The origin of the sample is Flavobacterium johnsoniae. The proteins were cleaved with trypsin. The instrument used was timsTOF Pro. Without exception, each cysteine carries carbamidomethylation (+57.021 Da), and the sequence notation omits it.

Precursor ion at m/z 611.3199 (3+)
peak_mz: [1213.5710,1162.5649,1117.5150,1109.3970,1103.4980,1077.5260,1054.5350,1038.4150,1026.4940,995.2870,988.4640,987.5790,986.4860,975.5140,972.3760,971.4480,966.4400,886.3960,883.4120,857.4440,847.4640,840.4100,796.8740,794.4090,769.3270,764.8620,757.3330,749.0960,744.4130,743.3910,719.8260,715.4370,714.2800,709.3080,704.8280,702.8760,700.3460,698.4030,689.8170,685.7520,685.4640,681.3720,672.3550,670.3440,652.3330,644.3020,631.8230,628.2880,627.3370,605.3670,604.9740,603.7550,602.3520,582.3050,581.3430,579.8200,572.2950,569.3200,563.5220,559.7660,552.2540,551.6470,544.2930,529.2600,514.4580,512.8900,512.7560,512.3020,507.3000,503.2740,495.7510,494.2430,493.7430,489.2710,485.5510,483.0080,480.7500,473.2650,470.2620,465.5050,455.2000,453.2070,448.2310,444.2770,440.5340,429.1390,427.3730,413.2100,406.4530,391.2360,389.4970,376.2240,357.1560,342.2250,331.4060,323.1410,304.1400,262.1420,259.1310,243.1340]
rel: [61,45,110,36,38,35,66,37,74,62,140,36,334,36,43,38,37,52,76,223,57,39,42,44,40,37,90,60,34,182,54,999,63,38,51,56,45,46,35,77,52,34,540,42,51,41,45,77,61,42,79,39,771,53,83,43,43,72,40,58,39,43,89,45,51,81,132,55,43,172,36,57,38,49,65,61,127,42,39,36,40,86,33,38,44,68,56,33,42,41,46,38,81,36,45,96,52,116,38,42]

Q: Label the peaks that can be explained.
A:
- y2 +DK, 262.14
- y4 +QL, 503.27
- y5 +V, 602.35
- y6 +L, 715.44
- y8 +EM, 975.51
- b6, 672.36
- b7 +A, 743.39
- b8 +N, 857.44
- b9 +E, 986.49
- b9²⁺, 493.74
- b10 +M, 1117.52
- y6-NH3, 698.40
- y10-NH3²⁺, 572.30
- b8-NH3, 840.41
- b11-NH3, 1213.57
- internal LE, 243.13

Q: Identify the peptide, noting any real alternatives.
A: TKLEAEANEMLVQLDK (prob. 99%)

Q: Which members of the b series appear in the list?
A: b6, b7, b8, b9 and b10.

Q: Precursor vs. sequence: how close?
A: The theoretical m/z is 611.3205, which gives an error of -1.0 ppm.

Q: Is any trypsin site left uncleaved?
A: missed=1; after K2.